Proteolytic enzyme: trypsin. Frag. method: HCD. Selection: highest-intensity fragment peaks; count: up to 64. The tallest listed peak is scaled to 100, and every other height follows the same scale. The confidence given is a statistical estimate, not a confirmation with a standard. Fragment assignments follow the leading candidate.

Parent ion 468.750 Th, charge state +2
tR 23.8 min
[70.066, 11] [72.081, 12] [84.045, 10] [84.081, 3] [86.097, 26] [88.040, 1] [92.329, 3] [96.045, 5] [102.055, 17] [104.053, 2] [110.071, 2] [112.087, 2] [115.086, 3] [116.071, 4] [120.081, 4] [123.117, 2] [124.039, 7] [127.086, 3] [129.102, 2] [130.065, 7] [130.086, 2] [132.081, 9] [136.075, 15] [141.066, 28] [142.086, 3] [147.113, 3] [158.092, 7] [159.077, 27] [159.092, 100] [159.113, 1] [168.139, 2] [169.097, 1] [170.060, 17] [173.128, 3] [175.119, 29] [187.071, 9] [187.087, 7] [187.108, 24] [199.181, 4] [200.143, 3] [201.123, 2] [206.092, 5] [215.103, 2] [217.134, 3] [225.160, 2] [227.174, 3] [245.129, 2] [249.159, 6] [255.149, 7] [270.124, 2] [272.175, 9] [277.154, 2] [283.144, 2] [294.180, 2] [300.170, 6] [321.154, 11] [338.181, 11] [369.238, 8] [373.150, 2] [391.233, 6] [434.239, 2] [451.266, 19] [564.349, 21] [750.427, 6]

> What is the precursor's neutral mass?
935.485 Da, calculated as (m/z − 1.00728) × 2.

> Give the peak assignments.
84.045 imm(E-H2O), 86.097 imm(L/I), 102.055 imm(E), 112.087 imm(R-NH3), 136.075 imm(Y), 158.092 y1-NH3, 159.077 a2, 159.092 imm(W), 175.119 y1, 187.071 b2, 199.181 int(LL-CO), 227.174 int(LL), 249.159 int(LY-CO), 272.175 int(WL-CO), 277.154 int(LY), 300.170 int(WL), 321.154 y2-NH3, 338.181 y2, 373.150 b3, 434.239 y3-NH3, 451.266 y3, 564.349 y4, 750.427 y5

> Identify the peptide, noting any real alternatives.
GEWLLYR
Certainty: 0.99

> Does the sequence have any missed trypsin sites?
Zero missed sites.

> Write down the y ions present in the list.
y1, y2, y3, y4 and y5.

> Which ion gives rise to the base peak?
The peak at m/z 159.092 is the ion imm(W), which here means the immonium ion of tryptophan.